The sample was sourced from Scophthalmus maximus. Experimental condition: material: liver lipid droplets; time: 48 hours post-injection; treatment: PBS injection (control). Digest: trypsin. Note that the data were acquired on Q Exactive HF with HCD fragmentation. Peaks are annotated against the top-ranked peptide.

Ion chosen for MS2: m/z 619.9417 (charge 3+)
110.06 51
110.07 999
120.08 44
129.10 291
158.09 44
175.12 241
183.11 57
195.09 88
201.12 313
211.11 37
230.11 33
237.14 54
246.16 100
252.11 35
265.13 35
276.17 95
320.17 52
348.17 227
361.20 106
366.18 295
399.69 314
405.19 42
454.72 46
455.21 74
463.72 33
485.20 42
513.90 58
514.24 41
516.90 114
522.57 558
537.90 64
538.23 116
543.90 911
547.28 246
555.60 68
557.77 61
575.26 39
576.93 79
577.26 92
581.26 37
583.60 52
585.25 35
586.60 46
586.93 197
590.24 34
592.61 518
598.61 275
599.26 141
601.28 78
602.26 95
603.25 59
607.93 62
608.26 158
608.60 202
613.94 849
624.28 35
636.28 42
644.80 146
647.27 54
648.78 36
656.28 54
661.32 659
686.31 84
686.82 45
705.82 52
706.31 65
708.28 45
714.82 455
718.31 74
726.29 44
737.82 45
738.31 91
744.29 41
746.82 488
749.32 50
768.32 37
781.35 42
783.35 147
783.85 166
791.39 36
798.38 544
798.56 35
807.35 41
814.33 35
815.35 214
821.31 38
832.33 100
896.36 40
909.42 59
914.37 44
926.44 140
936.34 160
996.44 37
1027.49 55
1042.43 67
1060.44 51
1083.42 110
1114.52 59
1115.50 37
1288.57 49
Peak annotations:
y1 175.12
y2 361.20
y3 547.28
y4 661.32
y5 798.38
y5++ 399.69
y6 926.44
y6++ 463.72
y7 1027.49
y7++ 514.24
y8 1114.52
y8++ 557.77
y9++ 601.28
y10 1288.57
y10++ 644.80
y11++ 718.31
y12++ 746.82
y13++ 815.35
y13+++ 543.90
y14+++ 576.93
b3 366.18
b10 1060.44
b12++ 656.28
b13++ 749.32
y1-NH3 158.09
y5-NH3 781.35
y6-NH3 909.42
y6-NH3++ 455.21
y10-NH3++ 636.28
y12-CH4SO++ 714.82
y12-H2O++ 737.82
y12-NH3++ 738.31
y13-CH4SO++ 783.35
b2-H2O 211.11
b3-H2O 348.17
b4-H2O 405.19
b7-H2O 726.29
b9-H2O 914.37
b10-CH4SO 996.44
b10-H2O 1042.43
b11-H2O++ 590.24
b12-H2O++ 647.27
a2 201.12
prec-CH4SO+++ 598.61
prec-H2O+++ 613.94
internal HG 195.09
internal TQ 230.11
internal VH 237.14
internal HN 252.11
H immonium 110.07
y14+++ M+1 577.26
y13-CH4SO++ M+1 783.85
Possible identities:
  EVHGM[Oxidation]SSSTQHNWWR: high, 99%
Modifications: oxidation on M5
Molecular formula: C79H112N26O25S
Explained intensity: 68%
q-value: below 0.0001
Species: Scophthalmus maximus
Measured neutral mass: 1856.803 Da